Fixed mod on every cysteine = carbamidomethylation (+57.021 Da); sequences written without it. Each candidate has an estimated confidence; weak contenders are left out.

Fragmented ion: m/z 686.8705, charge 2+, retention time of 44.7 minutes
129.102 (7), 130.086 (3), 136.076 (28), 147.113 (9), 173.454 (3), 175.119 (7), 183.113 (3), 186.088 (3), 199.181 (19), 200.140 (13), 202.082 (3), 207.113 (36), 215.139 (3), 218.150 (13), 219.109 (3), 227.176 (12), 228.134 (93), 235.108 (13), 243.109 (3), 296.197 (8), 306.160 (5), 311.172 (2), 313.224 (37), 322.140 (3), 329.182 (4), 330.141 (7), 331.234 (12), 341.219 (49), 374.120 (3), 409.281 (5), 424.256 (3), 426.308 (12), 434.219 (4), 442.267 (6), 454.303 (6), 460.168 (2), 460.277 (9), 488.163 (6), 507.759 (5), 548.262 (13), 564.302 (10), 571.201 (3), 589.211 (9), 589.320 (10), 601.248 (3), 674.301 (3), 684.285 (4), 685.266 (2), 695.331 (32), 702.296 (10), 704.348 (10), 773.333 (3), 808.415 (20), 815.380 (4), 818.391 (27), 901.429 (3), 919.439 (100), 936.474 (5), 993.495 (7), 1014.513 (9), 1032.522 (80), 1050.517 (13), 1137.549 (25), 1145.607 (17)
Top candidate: GGIILTNDEEIAK 70% / GGIILTNDEELAK 30%
Precursor neutral mass: 1371.726 Da
Identified fragments under the best match:
919.439 y8
228.134 b3
1032.522 y9
341.219 b4
313.224 y3-H2O
818.391 y7
199.181 internal II-CO
1145.607 y10
200.140 a3
218.150 y2
426.308 a5
227.176 internal II
331.234 y3
589.320 y5
704.348 y6
564.302 y10-H2O++
460.277 y4
147.113 y1
1014.513 y9-H2O
129.102 y1-H2O
454.303 b5
442.267 y4-H2O
488.163 internal NDEE
507.759 y9-H2O++
329.182 internal LTN
130.086 y1-NH3
901.429 y8-H2O
215.139 internal LT
374.120 internal DEE
460.168 internal TNDE
311.172 internal LTN-H2O

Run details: The study covers Sulfurospirillum multivorans and Sulfurospirillum cavolei NBRC 109482. Experimental condition: material: cells; extract: crude extract, short SDS gel cleanup. Digested with trypsin. MS/MS on Orbitrap Fusion, fragmentation by HCD.